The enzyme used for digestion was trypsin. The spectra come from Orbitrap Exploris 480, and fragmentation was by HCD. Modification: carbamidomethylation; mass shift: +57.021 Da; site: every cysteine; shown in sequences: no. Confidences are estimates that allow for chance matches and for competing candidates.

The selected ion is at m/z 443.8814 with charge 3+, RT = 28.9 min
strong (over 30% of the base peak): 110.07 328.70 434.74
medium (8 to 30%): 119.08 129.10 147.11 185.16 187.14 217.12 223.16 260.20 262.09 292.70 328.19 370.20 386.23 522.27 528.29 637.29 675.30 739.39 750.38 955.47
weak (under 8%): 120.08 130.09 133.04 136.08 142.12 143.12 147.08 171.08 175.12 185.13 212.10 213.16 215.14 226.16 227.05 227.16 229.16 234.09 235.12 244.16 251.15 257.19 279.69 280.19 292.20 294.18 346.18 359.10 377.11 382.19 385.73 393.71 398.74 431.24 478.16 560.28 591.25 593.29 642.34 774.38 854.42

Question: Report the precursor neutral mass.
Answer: The m/z less the proton mass (1.00728), all multiplied by 3, is 1328.622 Da.

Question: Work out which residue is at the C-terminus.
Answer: Lysine, written K.

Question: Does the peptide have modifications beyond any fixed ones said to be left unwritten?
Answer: Modifications to report: none.

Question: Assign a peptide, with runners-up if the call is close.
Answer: ITCTDPNPHFK 99%

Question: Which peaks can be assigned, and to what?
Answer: 110.07: Imm-H, 739.39: y6, 528.29: y4, 129.10: y1-H2O, 187.14: a2, 147.11: y1, 370.20: y6++, 955.47: y8, 133.04: Imm-C(cam), 215.14: b2, 377.11: CTD internal, 294.18: y2, 431.24: y3, 120.08: Imm-F, 854.42: y7, 130.09: y1-NH3, 359.10: CTD-H2O internal, 478.16: TCTD internal, 642.34: y5, 593.29: PNPHF internal, 382.19: PHF internal, 591.25: b5

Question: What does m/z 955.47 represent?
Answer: You are looking at y8 at m/z 955.47, which corresponds to the last 8 residues (TDPNPHFK), charge 1+.